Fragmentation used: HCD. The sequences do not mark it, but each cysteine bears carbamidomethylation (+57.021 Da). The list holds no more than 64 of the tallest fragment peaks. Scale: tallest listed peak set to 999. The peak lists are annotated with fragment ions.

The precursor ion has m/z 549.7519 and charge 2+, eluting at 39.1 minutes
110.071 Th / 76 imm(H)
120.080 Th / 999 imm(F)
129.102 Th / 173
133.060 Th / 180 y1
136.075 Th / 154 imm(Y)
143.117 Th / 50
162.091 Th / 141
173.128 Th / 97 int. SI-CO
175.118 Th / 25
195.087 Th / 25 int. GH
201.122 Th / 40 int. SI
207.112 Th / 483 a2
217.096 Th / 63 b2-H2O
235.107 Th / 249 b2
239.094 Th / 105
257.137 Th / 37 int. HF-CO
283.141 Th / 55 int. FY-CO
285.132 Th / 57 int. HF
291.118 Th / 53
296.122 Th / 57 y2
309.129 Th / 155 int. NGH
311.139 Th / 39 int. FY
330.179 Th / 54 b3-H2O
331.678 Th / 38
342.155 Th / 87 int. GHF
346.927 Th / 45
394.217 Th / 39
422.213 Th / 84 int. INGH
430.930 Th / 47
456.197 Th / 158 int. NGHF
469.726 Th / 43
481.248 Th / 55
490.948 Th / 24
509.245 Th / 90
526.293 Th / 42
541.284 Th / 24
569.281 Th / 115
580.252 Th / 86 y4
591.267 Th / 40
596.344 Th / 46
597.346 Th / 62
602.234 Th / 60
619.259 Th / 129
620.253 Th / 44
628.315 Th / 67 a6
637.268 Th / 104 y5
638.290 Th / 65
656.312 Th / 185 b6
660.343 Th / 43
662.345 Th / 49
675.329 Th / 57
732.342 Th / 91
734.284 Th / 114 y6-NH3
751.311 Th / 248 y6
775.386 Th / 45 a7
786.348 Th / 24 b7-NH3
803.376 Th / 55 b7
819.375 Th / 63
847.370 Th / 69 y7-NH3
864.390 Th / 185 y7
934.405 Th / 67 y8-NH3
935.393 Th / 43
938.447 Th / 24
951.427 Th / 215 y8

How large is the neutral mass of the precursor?
1097.489 Da, the result of (m/z minus 1.00728) times 2.

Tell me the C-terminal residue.
It is asparagine (N).

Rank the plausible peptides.
FSINGHFYN
Certainty: 0.99

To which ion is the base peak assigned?
m/z 120.080 = imm(F); the immonium ion of phenylalanine.

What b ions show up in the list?
b2, b6 and b7.

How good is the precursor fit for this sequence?
The expected m/z is 549.7538, making the error -3.5 ppm.